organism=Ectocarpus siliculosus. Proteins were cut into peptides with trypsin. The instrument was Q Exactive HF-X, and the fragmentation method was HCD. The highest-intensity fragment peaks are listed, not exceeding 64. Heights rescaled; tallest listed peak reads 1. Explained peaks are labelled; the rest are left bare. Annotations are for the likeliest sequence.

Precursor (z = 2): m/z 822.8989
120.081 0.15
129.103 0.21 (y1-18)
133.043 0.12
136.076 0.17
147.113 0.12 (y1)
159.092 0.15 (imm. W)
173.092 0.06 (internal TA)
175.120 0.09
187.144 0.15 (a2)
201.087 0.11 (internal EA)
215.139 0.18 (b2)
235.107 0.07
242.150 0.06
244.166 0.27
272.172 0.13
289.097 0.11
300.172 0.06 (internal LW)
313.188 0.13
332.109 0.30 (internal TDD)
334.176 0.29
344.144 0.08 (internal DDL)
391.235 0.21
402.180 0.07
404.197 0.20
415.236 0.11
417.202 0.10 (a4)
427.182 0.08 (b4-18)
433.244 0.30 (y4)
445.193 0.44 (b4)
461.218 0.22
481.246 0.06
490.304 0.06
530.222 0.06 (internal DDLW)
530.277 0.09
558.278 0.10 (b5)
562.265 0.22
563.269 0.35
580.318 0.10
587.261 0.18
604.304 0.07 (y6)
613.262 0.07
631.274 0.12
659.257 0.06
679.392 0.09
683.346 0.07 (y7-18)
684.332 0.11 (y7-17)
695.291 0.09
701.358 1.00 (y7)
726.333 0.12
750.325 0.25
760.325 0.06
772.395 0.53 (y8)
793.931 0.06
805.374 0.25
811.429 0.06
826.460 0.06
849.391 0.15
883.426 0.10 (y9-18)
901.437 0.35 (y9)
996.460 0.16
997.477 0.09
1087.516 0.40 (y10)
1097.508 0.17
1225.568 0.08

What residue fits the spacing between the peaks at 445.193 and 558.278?
gap=113.085; residue=leucine or isoleucine (L/I); residue mass=113.084

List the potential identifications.
ITDDLWEAPGNNTAK, very high